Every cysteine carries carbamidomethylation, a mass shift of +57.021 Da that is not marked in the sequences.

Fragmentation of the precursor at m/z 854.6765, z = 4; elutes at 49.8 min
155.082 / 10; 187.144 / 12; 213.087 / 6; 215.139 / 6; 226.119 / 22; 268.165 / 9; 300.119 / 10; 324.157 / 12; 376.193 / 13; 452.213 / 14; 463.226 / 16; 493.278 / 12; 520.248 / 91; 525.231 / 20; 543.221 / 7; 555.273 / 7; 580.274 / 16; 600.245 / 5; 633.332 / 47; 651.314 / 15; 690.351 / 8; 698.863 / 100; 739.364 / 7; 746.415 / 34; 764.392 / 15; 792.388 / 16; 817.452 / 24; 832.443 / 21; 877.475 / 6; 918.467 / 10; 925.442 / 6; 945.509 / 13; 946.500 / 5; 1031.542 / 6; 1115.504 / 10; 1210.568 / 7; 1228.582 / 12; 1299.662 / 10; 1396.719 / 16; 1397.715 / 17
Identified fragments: 155.082: internal GP, 187.144: a2, 213.087: internal PD, 215.139: b2, 226.119: internal PQ, 268.165: internal PGL, 300.119: internal PDS, 324.157: internal PPE, 376.193: y4, 452.213: internal PPEQ, 463.226: y5, 493.278: internal PQPGL, 520.248: y6, 525.231: internal PDSPQ, 543.221: internal PSWGD, 555.273: b6-H2O, 580.274: internal PPEQQ, 633.332: y7, 651.314: internal PPEQQA, 690.351: y14-NH3++, 698.863: y14++, 739.364: b8-H2O, 746.415: y8, 817.452: y9, 832.443: y17++, 925.442: b9-H2O, 945.509: y10, 1115.504: b11, 1210.568: b12-H2O, 1228.582: b12, 1299.662: y13, 1396.719: y14, 1397.715: y14 M+1
Peptide: TITEAGPSWGDLPDSPQPGLPPEQQALLGSGGSR - fairly confident
Modifications: none
Molecular formula: C148H231N41O52
Theoretical neutral mass: 3414.6692 Da
Mass error: +2.3 ppm
Taxon: Homo sapiens
Observed mass: 3414.677 Da
Stretches of unproven order: T1-I2, T3-D11, P13-Q17, P18-L20, P22-Q24, G31-R34

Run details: The sample material stems from Homo sapiens. Protease for the digest: trypsin. Tandem mass spectra were obtained by HCD.